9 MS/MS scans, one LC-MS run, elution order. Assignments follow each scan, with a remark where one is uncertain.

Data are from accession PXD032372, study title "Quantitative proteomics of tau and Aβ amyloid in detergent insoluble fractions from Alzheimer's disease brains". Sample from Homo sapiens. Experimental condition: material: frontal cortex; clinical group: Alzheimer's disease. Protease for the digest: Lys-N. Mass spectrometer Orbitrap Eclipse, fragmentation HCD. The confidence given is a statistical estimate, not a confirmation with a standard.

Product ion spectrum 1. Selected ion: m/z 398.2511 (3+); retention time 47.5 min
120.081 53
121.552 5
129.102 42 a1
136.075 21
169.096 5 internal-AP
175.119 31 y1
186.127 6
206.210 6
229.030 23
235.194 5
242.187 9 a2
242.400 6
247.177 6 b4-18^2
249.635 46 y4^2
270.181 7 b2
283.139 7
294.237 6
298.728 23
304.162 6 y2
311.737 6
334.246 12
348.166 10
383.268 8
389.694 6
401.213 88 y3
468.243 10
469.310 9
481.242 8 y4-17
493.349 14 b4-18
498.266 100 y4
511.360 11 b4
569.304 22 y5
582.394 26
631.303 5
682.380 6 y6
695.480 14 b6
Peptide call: [+27.9949]-KIKIIAPPER
Confidence in the match: very low
Next best: KIK[+27.9949]IIAPPER, very low

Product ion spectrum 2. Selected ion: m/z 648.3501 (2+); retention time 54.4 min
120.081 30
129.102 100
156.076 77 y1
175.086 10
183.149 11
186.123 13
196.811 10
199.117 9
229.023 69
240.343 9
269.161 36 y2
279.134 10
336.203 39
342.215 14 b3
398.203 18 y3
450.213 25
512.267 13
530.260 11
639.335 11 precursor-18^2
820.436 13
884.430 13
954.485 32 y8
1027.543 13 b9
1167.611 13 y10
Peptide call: KNVN[+0.9840]QSLLELH
Confidence in the match: low
Next best: KNVNQ[+0.9840]SLLELH, very low

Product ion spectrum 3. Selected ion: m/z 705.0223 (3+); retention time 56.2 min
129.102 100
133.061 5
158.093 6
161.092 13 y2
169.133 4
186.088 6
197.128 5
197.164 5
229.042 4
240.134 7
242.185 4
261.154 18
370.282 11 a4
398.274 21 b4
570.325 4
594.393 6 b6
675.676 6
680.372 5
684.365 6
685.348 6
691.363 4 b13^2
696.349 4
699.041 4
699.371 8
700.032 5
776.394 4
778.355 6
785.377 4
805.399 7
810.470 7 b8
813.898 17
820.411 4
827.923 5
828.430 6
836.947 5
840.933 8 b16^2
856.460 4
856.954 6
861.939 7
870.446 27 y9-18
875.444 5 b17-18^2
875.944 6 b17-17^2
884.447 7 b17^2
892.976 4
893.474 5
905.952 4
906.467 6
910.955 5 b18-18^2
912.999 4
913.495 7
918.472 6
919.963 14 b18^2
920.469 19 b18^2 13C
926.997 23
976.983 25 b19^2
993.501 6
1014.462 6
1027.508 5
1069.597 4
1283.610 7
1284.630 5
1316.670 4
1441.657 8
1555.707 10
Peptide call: KVGIPVTDEN[+0.9840]GNRLGESANAA
Confidence in the match: medium
Next best: KVGIPVTDENGN[+0.9840]RLGESANAA, very low

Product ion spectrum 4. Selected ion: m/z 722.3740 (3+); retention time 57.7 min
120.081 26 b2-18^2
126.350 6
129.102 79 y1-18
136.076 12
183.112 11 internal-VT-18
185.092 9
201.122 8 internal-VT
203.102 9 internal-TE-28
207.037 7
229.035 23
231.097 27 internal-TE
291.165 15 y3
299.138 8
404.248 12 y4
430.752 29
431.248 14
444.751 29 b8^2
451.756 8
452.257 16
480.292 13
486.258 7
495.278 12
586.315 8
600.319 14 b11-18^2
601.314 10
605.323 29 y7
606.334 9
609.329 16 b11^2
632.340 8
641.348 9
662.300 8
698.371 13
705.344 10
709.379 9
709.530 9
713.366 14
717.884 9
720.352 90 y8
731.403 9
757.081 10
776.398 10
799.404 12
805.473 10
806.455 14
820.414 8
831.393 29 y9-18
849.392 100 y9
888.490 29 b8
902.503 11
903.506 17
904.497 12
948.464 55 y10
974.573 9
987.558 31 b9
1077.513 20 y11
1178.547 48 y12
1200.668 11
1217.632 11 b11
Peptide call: KQKGADFLVTEVEN[+0.9840]GGSLGSK
Confidence in the match: fairly high
Formula: C93H153N25O34; Theoretical neutral mass: 2164.1012 Da; Precursor mass error: -0.5 ppm

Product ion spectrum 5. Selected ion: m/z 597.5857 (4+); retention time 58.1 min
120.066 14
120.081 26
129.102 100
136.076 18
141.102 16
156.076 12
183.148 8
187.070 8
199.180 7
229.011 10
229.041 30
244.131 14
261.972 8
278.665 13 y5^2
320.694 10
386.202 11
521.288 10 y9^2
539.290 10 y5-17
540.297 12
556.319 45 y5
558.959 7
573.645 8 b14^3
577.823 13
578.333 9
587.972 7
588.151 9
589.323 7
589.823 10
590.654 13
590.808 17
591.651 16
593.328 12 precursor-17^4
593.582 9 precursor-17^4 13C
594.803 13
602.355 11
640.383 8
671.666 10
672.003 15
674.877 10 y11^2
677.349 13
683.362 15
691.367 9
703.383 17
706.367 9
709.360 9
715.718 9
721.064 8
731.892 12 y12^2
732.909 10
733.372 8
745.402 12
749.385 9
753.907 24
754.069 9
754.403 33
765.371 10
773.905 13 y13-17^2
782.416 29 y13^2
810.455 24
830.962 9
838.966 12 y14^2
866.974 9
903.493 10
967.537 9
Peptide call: KVLNQQLTNH[+57.0215]IRDTLPGLRN
Confidence in the match: very low

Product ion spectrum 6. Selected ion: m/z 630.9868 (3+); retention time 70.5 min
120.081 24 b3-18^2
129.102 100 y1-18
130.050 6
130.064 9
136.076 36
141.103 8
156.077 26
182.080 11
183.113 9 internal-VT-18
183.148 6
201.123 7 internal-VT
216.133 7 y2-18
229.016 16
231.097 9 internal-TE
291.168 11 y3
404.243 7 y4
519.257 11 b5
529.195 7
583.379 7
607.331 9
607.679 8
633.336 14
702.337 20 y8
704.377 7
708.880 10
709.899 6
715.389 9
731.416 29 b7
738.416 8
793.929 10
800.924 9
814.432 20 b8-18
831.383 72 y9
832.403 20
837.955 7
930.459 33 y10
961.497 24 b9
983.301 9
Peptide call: KGADFLVTEVEN[-17.0265]GGSLGSK
Confidence in the match: very low

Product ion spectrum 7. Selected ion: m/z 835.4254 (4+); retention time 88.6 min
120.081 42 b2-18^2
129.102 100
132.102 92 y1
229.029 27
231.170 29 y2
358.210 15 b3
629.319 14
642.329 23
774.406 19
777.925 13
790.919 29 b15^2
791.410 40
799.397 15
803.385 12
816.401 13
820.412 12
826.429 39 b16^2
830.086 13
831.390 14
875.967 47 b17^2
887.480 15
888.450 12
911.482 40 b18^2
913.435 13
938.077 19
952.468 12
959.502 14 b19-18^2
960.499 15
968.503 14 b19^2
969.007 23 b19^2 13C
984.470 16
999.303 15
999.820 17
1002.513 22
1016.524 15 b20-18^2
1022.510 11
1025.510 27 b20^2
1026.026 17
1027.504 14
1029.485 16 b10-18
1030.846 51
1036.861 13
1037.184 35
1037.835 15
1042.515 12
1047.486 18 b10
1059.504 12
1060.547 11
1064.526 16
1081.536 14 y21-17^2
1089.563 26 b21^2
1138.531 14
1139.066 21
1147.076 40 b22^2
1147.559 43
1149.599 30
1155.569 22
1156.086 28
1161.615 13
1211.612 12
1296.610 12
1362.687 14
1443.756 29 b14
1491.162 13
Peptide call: KQTIGNSC[+57.0215]GTIGLIHAVANNQDKLGFEDGS[-18.0106]VL
Confidence in the match: very low
Next best: KQTIGNSC[+57.0215]GTIGLIHAVANNQDKLGFE[-18.0106]DGSVL, very low; KQTIGNSC[+57.0215]GTIGLIHAVANNQDKLGFED[-18.0106]GSVL, very low

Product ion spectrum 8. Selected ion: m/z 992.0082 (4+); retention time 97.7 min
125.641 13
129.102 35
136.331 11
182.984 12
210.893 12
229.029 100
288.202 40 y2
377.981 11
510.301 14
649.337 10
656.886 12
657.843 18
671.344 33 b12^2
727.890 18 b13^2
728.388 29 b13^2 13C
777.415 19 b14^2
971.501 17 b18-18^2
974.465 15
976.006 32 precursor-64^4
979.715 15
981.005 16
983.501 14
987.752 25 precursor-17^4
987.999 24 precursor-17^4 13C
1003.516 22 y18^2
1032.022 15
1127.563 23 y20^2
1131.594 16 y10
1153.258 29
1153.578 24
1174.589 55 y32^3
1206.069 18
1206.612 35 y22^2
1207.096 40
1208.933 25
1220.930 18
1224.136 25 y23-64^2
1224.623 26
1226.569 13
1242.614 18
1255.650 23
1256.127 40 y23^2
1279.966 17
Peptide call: KLTTPTYGDLNHLVSATM[+15.9949]SGVTTC[+57.0215]LRFPGQLN[+0.9840]ADLR
Confidence in the match: very low
Next best: KLTTPTYGDLNHLVSATM[+15.9949]SGVTTC[+57.0215]LRFPGQ[+0.9840]LNADLR, very low

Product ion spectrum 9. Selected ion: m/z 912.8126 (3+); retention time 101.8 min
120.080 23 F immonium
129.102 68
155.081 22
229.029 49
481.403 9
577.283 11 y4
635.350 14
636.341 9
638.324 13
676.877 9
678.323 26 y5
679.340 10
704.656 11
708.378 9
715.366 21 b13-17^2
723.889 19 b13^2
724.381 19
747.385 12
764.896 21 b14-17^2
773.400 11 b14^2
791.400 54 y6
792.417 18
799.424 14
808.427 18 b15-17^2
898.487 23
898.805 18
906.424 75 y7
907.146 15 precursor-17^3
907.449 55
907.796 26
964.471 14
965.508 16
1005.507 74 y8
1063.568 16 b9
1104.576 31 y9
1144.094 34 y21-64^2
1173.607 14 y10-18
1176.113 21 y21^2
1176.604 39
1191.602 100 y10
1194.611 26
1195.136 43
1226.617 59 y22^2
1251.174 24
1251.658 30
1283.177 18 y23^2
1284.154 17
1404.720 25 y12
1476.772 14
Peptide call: [+43.0058]-KLTGM[+15.9949]AFRVPTANVSVVDLTC[+57.0215]RLE
Confidence in the match: low